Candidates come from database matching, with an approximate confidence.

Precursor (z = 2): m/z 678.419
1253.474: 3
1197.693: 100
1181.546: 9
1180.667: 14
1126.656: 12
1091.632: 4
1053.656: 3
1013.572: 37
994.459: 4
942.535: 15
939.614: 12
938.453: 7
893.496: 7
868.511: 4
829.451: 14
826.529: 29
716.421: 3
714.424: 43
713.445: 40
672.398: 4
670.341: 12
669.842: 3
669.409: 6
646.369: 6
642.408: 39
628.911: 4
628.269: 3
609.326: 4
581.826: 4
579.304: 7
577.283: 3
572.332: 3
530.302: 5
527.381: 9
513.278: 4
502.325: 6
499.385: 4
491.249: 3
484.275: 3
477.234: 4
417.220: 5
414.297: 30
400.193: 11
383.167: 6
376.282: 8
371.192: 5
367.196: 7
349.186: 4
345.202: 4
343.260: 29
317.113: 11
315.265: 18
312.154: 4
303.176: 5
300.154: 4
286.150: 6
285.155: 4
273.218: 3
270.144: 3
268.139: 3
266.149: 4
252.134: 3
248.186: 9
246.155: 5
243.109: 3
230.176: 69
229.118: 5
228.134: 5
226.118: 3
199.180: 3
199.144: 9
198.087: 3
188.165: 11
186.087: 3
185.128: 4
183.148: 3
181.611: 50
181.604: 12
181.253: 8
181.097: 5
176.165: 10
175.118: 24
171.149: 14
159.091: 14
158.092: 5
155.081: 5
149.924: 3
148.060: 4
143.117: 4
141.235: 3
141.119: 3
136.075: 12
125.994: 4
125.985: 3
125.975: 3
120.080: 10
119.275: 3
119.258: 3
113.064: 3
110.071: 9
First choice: (+229.16)-LAIDAIINQR
ID confidence: 99%
Alternatives: none
Modifications: a TMT 6/10/11-plex tag on the N-terminus
Theoretical neutral mass: 1354.8135 Da
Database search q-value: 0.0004
Order taken from the database: none
Peak annotations: 714.42 is y(6), 713.45 is b(5), 642.41 is b(4), 1013.57 is y(9), 414.30 is b(2), 826.53 is b(6), 343.26 is b(1), 175.12 is y(1), 315.27 is a(1), 942.54 is y(8), 829.45 is y(7), 939.61 is b(7), 400.19 is y(3)-NH3, 527.38 is b(3), 286.15 is y(2)-NH3, 669.41 is precursor-H2O²⁺, 303.18 is y(2), 371.19 is int AIDA, 530.30 is y(4), 158.09 is y(1)-NH3, 417.22 is y(3), 300.15 is int AID, 499.39 is a(3), 513.28 is y(4)-NH3, 1053.66 is b(8)

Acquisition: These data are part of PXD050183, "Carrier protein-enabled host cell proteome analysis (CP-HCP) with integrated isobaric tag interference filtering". Organism of origin: Escherichia coli. Sample conditions: strain: DH5-alpha; material: cell lysate digest; medium: LB broth. The enzyme used for digestion was trypsin. Instrument: Orbitrap Fusion (fragmentation by HCD).